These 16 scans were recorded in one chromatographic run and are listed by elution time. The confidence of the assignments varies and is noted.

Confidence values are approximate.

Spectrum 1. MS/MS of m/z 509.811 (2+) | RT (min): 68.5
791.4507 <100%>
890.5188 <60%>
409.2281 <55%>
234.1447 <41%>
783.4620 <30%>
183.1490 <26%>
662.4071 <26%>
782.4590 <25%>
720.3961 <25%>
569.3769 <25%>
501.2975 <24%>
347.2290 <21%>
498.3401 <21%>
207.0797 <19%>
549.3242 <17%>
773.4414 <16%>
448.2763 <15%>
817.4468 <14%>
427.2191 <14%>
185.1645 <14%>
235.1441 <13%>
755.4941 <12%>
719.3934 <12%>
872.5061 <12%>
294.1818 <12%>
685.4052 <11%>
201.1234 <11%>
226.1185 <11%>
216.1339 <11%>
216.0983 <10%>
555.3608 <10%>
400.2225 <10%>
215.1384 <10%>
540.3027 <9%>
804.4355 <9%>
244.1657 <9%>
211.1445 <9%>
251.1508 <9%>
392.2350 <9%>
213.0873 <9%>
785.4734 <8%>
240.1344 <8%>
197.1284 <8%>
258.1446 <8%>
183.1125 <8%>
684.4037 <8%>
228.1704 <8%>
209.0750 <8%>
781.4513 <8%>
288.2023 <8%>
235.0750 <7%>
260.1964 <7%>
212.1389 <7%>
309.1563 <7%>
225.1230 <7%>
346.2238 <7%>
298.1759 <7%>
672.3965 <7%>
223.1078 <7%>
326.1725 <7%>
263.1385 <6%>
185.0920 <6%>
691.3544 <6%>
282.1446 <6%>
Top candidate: KVELTTLSK (0.99)
Modifications: none | Bonds covered: 8 of 8 | Order not shown by the fragments: none
Peaks accounted for: 211.1445 b2-NH3, 216.1339 y2-H2O, 228.1704 b2, 234.1447 y2, 347.2290 y3, 448.2763 y4, 501.2975 precursor-NH3 2+, 549.3242 y5, 662.4071 y6, 672.3965 b6, 773.4414 y7-H2O, 785.4734 b7, 791.4507 y7, 872.5061 b8, 890.5188 y8
Likely co-fragmented peptide: M(ox)SPDAPIIR (2+), giving 235.0750 b2, 288.2023 y2, 498.3401 y4, 569.3769 y5, 684.4037 y6, 781.4513 y7

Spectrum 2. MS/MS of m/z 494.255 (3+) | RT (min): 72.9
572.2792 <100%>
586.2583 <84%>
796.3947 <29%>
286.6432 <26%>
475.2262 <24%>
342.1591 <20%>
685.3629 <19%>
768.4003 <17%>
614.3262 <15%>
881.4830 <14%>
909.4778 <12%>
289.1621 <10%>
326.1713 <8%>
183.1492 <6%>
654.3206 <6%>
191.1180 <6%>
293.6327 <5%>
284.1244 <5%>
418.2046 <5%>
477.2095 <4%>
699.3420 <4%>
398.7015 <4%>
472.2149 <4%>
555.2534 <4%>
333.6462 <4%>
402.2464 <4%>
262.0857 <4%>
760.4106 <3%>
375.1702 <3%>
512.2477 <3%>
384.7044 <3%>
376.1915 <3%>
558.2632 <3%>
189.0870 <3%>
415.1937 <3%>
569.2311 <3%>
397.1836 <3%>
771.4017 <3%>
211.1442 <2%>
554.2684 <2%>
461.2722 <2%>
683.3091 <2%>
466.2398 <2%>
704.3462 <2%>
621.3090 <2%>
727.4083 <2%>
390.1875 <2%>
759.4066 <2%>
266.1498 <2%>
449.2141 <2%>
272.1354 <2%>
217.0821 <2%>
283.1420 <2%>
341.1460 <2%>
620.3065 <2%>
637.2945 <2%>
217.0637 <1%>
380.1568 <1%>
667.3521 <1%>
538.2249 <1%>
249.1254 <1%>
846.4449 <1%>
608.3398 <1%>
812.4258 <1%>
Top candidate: GREENPLLPGEGGR (0.99)
Modifications: none | Bonds covered: 8 of 13 | Order not shown by the fragments: G1-E4, G12-R14
Peaks accounted for: 183.1492 PL-CO internal, 211.1442 PL internal, 272.1354 y3-NH3, 284.1244 PGE internal, 286.6432 y6 2+, 289.1621 y3, 293.6327 b5 2+, 333.6462 b6-NH3 2+, 341.1460 ENP internal, 342.1591 b6 2+, 390.1875 b7-NH3 2+, 397.1836 REE-H2O internal, 398.7015 b7 2+, 415.1937 REE internal, 418.2046 y4, 472.2149 b4, 475.2262 y5, 554.2684 y6-H2O, 555.2534 y6-NH3, 558.2632 a5, 569.2311 b5-NH3, 572.2792 y6, 586.2583 b5, 667.3521 y7-H2O, 683.3091 b6, 685.3629 y7, 768.4003 a7, 796.3947 b7, 881.4830 a8, 909.4778 b8
Likely co-fragmented peptide: M(ox)NIPDNLR (2+), giving 262.0857 b2, 375.1702 b3, 402.2464 y3, 614.3262 y5, 727.4083 y6

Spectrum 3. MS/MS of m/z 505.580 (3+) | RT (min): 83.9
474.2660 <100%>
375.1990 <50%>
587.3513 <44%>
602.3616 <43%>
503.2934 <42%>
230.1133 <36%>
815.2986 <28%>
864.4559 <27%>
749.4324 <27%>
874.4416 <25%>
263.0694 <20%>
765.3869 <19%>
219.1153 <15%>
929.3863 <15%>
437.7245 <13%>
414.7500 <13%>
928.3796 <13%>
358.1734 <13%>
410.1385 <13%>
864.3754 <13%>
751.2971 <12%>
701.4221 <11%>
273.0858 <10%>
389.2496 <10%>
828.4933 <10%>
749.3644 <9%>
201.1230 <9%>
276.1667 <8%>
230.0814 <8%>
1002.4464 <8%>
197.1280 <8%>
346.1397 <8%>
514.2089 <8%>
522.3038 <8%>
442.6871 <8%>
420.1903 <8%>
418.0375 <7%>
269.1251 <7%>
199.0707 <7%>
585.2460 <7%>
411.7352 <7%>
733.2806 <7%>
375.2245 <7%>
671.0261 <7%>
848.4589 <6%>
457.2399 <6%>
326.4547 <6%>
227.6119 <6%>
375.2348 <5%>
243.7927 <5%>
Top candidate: GM(ox)HATADDLLVAER (0.90)
Modifications: oxidation on M2 | Bonds covered: 6 of 13 | Order not shown by the fragments: G1-T5, A12-R14
Peaks accounted for: 358.1734 y3-NH3, 375.1990 y3, 457.2399 y4-NH3, 474.2660 y4, 514.2089 b5, 585.2460 b6, 587.3513 y5, 751.2971 b8-CH4SO, 815.2986 b8, 928.3796 b9
Likely co-fragmented peptide: M(ox)DFVNITR (2+), giving 263.0694 b2, 276.1667 y2, 389.2496 y3, 410.1385 b3, 503.2934 y4, 602.3616 y5, 749.4324 y6, 864.4559 y7

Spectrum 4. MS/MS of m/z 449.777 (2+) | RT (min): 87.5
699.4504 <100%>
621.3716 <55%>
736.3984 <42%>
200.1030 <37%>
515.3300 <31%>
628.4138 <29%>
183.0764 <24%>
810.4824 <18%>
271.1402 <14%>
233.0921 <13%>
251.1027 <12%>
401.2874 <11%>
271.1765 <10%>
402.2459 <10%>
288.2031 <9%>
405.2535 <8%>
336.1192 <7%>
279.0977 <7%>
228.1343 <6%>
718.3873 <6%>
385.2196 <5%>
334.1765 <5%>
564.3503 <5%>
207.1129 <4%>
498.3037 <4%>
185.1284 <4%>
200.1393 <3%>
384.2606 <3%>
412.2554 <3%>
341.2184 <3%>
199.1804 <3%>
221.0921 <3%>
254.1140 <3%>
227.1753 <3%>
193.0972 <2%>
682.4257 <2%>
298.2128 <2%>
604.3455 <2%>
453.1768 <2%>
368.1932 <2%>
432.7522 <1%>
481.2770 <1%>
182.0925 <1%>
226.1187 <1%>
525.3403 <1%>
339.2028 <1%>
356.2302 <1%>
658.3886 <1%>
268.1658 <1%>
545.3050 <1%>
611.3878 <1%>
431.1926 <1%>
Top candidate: AQAILNIR (0.99)
Modifications: none | Bonds covered: 5 of 7 | Order not shown by the fragments: A1-Q2, I7-R8
Peaks accounted for: 182.0925 b2-H2O, 183.0764 b2-NH3, 185.1284 AI internal, 199.1804 IL-CO internal, 200.1030 b2, 200.1393 LN-CO internal, 227.1753 IL internal, 228.1343 LN internal, 254.1140 b3-NH3, 271.1402 b3, 271.1765 y2-NH3, 288.2031 y2, 298.2128 AIL internal, 341.2184 ILN internal, 385.2196 y3-NH3, 402.2459 y3, 412.2554 AILN internal, 498.3037 y4-NH3, 515.3300 y4, 611.3878 y5-NH3, 628.4138 y5, 682.4257 y6-NH3, 699.4504 y6, 810.4824 y7-NH3
Likely co-fragmented peptide: YDGYLLR (2+), giving 279.0977 b2, 336.1192 b3, 401.2874 y3, 564.3503 y4, 621.3716 y5, 736.3984 y6

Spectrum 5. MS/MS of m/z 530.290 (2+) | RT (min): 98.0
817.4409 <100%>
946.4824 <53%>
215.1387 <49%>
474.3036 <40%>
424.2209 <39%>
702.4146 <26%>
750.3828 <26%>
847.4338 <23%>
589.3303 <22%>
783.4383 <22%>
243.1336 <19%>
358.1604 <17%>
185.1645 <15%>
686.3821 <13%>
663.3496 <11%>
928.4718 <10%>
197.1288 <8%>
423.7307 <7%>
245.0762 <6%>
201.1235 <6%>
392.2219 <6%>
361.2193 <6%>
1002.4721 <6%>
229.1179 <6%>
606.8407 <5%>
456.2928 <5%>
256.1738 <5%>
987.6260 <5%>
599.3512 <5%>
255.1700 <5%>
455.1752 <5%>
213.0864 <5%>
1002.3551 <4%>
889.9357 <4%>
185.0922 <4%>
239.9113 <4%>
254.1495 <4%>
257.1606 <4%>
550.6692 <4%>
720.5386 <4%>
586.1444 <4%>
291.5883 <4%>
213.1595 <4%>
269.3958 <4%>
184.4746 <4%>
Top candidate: IEDLDLSVR (0.99)
Modifications: none | Bonds covered: 6 of 8 | Order not shown by the fragments: S7-R9
Peaks accounted for: 201.1235 LS internal, 215.1387 a2, 229.1179 DL internal, 243.1336 b2, 245.0762 ED internal, 257.1606 y2-NH3, 358.1604 b3, 361.2193 y3, 456.2928 y4-H2O, 474.3036 y4, 589.3303 y5, 702.4146 y6, 817.4409 y7, 928.4718 y8-H2O, 946.4824 y8

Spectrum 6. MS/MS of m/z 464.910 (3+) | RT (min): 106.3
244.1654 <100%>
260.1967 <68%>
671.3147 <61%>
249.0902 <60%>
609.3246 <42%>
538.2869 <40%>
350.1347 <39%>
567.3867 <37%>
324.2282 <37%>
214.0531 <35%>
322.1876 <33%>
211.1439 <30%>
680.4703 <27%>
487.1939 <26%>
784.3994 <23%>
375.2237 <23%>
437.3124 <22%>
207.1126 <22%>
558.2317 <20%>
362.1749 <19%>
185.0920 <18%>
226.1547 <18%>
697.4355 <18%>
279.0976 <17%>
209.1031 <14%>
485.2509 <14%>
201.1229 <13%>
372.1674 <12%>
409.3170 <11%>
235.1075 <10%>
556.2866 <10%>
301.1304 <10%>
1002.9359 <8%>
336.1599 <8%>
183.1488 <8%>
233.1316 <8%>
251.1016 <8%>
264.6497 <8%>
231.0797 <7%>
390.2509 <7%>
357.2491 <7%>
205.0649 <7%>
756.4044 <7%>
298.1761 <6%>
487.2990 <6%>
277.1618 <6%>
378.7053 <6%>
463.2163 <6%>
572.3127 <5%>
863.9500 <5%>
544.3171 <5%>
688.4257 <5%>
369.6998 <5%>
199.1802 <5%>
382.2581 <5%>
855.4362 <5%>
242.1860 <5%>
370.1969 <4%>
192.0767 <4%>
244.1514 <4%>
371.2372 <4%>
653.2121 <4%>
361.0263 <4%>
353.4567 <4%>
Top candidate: LAHYADLAYDIK (0.99)
Modifications: none | Bonds covered: 8 of 11 | Order not shown by the fragments: L1-H3, I11-K12
Peaks accounted for: 242.1860 y2-H2O, 260.1967 y2, 322.1876 b3, 336.1599 b6 2+, 350.1347 YAD internal, 372.1674 AHY internal, 375.2237 y3, 463.2163 YADL internal, 485.2509 b4, 487.1939 HYAD internal, 538.2869 y4, 556.2866 b5, 609.3246 y5, 671.3147 b6, 756.4044 a7, 784.3994 b7, 855.4362 b8
Likely co-fragmented peptide: TM(ox)LPLIPK (2+), giving 244.1654 y2, 249.0902 b2, 357.2491 y3, 362.1749 b3, 567.3867 y5, 572.3127 b5, 680.4703 y6

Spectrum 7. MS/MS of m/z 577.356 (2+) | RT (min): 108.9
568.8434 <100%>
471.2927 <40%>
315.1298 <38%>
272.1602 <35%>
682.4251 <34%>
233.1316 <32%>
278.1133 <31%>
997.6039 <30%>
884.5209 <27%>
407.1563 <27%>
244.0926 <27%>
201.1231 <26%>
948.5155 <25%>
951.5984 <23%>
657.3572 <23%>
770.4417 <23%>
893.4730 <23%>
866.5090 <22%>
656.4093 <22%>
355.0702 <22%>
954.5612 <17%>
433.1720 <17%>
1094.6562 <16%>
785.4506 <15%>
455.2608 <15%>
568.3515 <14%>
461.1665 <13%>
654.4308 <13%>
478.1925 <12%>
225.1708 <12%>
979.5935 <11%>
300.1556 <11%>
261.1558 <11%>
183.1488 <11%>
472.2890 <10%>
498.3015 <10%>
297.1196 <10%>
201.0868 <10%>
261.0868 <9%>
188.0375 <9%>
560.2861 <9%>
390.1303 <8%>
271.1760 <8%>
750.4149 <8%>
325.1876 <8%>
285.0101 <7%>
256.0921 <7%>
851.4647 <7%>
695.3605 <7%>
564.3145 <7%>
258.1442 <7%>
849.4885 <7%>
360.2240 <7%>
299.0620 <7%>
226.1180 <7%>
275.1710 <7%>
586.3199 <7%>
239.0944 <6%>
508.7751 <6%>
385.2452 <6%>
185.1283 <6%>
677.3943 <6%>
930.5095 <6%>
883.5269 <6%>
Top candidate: RIVEALPSIR (0.99)
Modifications: none | Bonds covered: 7 of 9 | Order not shown by the fragments: A5-L6, P7-S8
Peaks accounted for: 271.1760 y2-NH3, 300.1556 VEA internal, 455.2608 y4-NH3, 472.2890 y4, 498.3015 b4, 568.3515 precursor-H2O 2+, 568.8434 precursor-NH3 2+, 654.4308 a6, 656.4093 y6, 682.4251 b6, 785.4506 y7, 849.4885 b8-NH3, 866.5090 b8, 884.5209 y8, 951.5984 a9, 979.5935 b9, 997.6039 y9
Likely co-fragmented peptide: SIALIADPVQK (2+), giving 201.1231 b2, 272.1602 b3, 275.1710 y2, 385.2452 b4, 471.2927 y4, 586.3199 y5, 657.3572 y6, 770.4417 y7, 883.5269 y8, 954.5612 y9

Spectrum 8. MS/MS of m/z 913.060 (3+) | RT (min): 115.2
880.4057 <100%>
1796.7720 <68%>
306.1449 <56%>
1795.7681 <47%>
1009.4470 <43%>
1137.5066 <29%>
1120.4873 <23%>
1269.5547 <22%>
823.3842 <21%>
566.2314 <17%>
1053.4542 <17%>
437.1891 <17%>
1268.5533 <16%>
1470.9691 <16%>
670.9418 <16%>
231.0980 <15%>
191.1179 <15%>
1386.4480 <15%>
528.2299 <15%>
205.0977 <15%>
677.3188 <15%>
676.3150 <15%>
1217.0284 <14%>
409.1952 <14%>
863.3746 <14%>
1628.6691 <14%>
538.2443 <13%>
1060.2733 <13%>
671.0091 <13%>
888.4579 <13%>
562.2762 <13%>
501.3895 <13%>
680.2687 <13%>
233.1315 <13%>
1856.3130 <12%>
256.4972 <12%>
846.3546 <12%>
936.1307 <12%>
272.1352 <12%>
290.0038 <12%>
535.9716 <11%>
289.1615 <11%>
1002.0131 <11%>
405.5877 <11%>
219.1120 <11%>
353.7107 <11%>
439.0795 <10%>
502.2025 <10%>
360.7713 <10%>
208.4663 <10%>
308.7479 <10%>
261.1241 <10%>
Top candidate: TGFAEGAGNHPAETEMQEGFNSWNR (0.90)
Modifications: none | Bonds covered: 10 of 24 | Order not shown by the fragments: T1-F3, A4-H10, P11-E15, S22-W23, N24-R25
Peaks accounted for: 191.1179 FA-CO internal, 205.0977 GF internal, 219.1120 FA internal, 231.0980 ET internal, 272.1352 y2-NH3, 289.1615 y2, 306.1449 b3, 502.2025 NSWN internal, 528.2299 PAETE internal, 562.2762 y4, 676.3150 y5, 823.3842 y6, 863.3746 y7-NH3, 880.4057 y7, 1009.4470 y8, 1120.4873 y9-NH3, 1137.5066 y9, 1268.5533 y10, 1269.5547 y10 isotope, 1795.7681 y15, 1796.7720 y15 isotope

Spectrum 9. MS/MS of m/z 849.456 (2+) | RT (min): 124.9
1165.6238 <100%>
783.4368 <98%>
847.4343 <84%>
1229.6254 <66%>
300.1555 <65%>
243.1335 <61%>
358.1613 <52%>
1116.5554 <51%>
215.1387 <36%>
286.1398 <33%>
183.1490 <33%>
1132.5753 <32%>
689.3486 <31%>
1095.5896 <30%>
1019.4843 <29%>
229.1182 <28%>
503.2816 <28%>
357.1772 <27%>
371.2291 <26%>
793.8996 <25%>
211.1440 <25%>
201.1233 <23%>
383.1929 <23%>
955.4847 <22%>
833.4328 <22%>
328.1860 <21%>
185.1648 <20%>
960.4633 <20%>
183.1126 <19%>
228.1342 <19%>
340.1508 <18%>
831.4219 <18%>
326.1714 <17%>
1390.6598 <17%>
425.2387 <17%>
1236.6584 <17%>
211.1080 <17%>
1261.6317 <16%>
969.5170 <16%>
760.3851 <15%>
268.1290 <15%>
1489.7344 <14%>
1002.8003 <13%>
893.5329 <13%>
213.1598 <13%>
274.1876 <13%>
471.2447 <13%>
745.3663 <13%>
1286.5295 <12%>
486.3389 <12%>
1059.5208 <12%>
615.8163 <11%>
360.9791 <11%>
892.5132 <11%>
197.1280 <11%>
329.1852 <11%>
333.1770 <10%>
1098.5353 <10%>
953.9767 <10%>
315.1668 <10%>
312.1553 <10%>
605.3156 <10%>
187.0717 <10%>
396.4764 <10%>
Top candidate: LVDYLSDKYDIVVR (0.90)
Modifications: none | Bonds covered: 5 of 13 | Order not shown by the fragments: L1-V2, Y4-D7, K8-D10, I11-V12, V13-R14
Peaks accounted for: 185.1648 a2, 213.1598 b2, 274.1876 y2, 328.1860 b3, 486.3389 y4, 892.5132 y7
Likely co-fragmented peptide: IEGVAPLGDPVEM(ox)TVR (2+), giving 243.1335 b2, 300.1555 b3, 847.4343 y7, 1019.4843 y9, 1229.6254 y11

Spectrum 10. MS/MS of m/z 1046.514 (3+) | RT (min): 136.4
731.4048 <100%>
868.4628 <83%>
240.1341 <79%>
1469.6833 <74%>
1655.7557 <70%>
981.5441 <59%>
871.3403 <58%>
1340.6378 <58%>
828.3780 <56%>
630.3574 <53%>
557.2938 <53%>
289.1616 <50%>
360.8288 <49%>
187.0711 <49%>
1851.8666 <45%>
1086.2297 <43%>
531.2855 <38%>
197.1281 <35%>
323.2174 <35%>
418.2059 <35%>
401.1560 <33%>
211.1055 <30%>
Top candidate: AVEKEIESGELTPVWEDEDIHTVIENR (0.90)
Modifications: none | Bonds covered: 12 of 26 | Order not shown by the fragments: A1-E5, I6-T12, P13-V14, D17-D19, N26-R27
Peaks accounted for: 187.0711 GE internal, 197.1281 PV internal, 289.1616 y2, 418.2059 y3, 531.2855 y4, 557.2938 b5, 630.3574 y5, 731.4048 y6, 828.3780 y13 2+, 868.4628 y7, 981.5441 y8, 1340.6378 y11, 1469.6833 y12, 1655.7557 y13, 1851.8666 y15

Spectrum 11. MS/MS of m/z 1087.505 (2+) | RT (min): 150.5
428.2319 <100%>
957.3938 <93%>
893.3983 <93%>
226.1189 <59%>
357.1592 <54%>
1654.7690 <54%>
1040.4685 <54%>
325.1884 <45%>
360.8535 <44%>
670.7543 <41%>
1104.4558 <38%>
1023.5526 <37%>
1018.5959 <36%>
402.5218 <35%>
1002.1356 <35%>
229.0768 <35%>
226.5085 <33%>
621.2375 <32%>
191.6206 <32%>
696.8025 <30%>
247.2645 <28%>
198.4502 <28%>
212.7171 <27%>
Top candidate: MPAGVPEFQIFPSM(ox)SDYNK (0.60)
Peaks accounted for: 357.1592 b4, 893.3983 y8-CH4SO, 957.3938 y8, 1040.4685 y9-CH4SO, 1104.4558 y9, 1654.7690 y14-CH4SO

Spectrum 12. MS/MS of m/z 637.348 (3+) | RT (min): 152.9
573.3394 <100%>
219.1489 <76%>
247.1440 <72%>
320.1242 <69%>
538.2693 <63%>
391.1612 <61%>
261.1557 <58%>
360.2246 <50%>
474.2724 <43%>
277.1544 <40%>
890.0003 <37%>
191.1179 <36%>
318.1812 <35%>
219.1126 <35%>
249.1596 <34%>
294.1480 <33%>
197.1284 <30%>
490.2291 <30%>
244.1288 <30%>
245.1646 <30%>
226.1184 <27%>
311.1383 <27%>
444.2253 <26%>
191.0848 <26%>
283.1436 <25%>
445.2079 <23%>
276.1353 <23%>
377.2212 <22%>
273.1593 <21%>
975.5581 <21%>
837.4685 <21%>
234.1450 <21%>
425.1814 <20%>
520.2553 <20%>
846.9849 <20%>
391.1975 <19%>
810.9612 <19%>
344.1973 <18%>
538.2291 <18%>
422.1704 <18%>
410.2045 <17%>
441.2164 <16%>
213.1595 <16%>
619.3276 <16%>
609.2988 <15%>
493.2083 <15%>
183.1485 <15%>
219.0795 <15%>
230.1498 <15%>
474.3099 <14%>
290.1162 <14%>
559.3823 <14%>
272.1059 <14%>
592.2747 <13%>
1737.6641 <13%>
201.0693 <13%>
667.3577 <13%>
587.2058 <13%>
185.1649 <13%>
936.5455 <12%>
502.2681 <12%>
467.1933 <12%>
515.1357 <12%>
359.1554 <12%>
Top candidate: MSAAEIKDKVYDIIVSK (0.90)
Modifications: none | Bonds covered: 7 of 16 | Order not shown by the fragments: A4-K9, Y11-D12, I13-V15, S16-K17
Peaks accounted for: 191.0848 a2, 201.0693 b2-H2O, 219.0795 b2, 234.1450 y2, 272.1059 b3-H2O, 290.1162 b3, 559.3823 y5, 810.9612 y14 2+, 837.4685 y7, 890.0003 y16 2+, 936.5455 y8

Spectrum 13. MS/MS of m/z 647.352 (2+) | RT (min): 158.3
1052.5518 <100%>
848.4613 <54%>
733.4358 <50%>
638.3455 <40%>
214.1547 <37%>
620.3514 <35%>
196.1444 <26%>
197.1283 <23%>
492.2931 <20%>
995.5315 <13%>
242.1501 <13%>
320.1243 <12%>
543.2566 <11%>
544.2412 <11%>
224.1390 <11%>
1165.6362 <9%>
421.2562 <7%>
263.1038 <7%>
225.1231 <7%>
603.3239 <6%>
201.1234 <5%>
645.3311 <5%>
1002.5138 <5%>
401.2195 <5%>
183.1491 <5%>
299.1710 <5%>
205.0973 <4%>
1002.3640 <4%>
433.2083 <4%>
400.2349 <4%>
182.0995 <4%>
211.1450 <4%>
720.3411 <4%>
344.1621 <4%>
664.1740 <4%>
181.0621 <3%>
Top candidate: QLGFDIQAFVR (0.99)
Modifications: none | Bonds covered: 8 of 10 | Order not shown by the fragments: F9-R11
Peaks accounted for: 205.0973 GF internal, 214.1547 a2, 224.1390 b2-H2O, 225.1231 b2-NH3, 242.1501 b2, 263.1038 FD internal, 299.1710 b3, 320.1243 GFD internal, 421.2562 y3, 433.2083 LGFD internal, 492.2931 y4, 543.2566 b5-H2O, 544.2412 b5-NH3, 603.3239 y5-NH3, 620.3514 y5, 638.3455 precursor-H2O 2+, 733.4358 y6, 848.4613 y7, 995.5315 y8, 1002.5138 b9-H2O, 1052.5518 y9, 1165.6362 y10

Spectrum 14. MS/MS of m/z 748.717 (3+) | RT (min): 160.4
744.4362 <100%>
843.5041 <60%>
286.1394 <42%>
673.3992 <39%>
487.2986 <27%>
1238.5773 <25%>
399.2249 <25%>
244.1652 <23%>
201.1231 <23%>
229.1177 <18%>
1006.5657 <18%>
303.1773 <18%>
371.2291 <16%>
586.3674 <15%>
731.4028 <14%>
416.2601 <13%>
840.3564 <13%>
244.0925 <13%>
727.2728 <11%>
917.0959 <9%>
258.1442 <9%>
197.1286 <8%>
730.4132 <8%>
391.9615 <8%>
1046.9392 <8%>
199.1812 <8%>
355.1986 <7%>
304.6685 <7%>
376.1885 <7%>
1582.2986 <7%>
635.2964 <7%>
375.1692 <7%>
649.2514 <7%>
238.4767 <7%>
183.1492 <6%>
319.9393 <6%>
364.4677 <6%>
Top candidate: DLGLISM(ox)SYGNAYVASVALGAR (0.99)
Modifications: oxidation on M7 | Bonds covered: 11 of 21 | Order not shown by the fragments: D1-L2, I5-A12, G20-R22
Peaks accounted for: 201.1231 a2, 229.1177 b2, 258.1442 a3, 286.1394 b3, 303.1773 y3, 371.2291 a4, 399.2249 b4, 416.2601 y4, 487.2986 y5, 586.3674 y6, 673.3992 y7, 744.4362 y8, 843.5041 y9, 1006.5657 y10, 1238.5773 b12

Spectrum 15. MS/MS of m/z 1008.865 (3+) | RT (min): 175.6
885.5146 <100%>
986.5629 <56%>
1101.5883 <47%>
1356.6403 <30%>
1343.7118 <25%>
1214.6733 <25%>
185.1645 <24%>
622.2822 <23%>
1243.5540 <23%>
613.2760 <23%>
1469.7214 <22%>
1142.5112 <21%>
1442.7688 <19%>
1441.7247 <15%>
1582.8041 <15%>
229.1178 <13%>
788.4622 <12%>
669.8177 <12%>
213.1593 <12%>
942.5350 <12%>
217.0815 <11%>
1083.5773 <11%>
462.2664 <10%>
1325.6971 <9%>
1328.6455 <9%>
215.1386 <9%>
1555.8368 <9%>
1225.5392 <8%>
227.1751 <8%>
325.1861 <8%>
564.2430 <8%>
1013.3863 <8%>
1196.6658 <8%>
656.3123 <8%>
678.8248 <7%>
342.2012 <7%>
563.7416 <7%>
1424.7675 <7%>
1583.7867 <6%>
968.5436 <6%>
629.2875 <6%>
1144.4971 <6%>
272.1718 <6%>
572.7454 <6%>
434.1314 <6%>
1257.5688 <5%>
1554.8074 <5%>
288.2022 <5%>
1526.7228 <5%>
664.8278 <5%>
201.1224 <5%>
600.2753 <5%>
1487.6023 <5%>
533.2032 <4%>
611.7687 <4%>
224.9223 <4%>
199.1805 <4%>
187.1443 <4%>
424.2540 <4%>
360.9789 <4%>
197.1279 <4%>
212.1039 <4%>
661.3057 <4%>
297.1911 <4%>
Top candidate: VLDEANRDNDTLLLVELDTPGGLVSSLR (0.99)
Modifications: none | Bonds covered: 14 of 27 | Order not shown by the fragments: V1-L2, D3-D10, G21-V24, L27-R28
Peaks accounted for: 185.1645 a2, 187.1443 TL-CO internal, 197.1279 TL-H2O internal, 199.1805 LL-CO internal, 201.1224 SL internal, 212.1039 PGG internal, 213.1593 b2, 215.1386 TL internal, 217.0815 DT internal, 227.1751 LL internal, 229.1178 LD internal, 288.2022 y2, 325.1861 PGGL internal, 342.2012 LVE internal, 424.2540 PGGLV internal, 462.2664 y4, 613.2760 b11-H2O 2+, 622.2822 b11 2+, 669.8177 b12-H2O 2+, 678.8248 b12 2+, 788.4622 y8, 885.5146 y9, 968.5436 y10-H2O, 986.5629 y10, 1083.5773 y11-H2O, 1101.5883 y11, 1142.5112 b10, 1196.6658 y12-H2O, 1214.6733 y12, 1225.5392 b11-H2O, 1243.5540 b11, 1328.6455 a12, 1343.7118 y13, 1356.6403 b12, 1424.7675 y14-H2O, 1441.7247 a13, 1469.7214 b13, 1554.8074 a14, 1582.8041 b14

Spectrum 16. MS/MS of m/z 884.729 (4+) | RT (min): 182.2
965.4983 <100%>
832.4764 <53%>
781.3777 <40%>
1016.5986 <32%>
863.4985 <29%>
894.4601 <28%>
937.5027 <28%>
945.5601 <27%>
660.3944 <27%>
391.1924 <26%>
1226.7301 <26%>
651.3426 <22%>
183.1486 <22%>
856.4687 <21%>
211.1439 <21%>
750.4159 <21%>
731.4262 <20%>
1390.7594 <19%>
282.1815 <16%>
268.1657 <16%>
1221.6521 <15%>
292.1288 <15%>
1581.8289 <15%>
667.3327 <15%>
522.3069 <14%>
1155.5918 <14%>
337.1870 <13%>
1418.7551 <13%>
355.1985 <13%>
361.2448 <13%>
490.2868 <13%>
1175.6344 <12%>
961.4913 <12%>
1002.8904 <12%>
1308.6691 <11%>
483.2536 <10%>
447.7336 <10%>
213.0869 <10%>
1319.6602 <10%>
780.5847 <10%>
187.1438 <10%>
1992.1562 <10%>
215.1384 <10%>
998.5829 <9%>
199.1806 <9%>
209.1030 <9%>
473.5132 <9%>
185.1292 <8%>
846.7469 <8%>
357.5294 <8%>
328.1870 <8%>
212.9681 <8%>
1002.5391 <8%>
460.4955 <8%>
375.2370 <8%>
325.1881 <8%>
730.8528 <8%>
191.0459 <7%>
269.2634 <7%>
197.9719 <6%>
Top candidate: RHIMENIAPLGSVYQAGTLSGNPLALTAGLETLK (0.90)
Modifications: none | Bonds covered: 15 of 33 | Order not shown by the fragments: R1-E5, P9-L10, G11-V13, Q15-N22, P23-L24, G29-L30, T32-K34
Peaks accounted for: 183.1486 PL-CO internal, 185.1292 IA internal, 187.1438 TL-CO internal, 211.1439 PL internal, 215.1384 TL internal, 268.1657 PLG internal, 282.1815 IAP internal, 292.1288 YQ internal, 325.1881 NPL internal, 355.1985 PLGS internal, 361.2448 y3, 391.1924 b6 2+, 447.7336 b7 2+, 483.2536 b8 2+, 490.2868 y4, 651.3426 b12-H2O 2+, 660.3944 y6, 667.3327 b5, 731.4262 y7, 781.3777 b6, 832.4764 y8, 894.4601 b7, 937.5027 a8, 945.5601 y9, 961.4913 b18-NH3 2+, 965.4983 b8, 998.5829 y10-H2O, 1016.5986 y10, 1155.5918 b22 2+, 1175.6344 b10, 1226.7301 y12, 1390.7594 a13, 1418.7551 b13, 1581.8289 b14
Likely co-fragmented peptide: VLDVNDTIDAAAFSGSDVIIDFTVR (3+), giving 328.1870 b3, 375.2370 y3, 522.3069 y4, 750.4159 y6, 863.4985 y7, 1221.6521 y11

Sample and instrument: Origin (species): Chlorobaculum tepidum TLS. Sample conditions: material: whole cell lysate; time: 40 hours post incubation. Enzyme: trypsin. Which fragmentation method? HCD.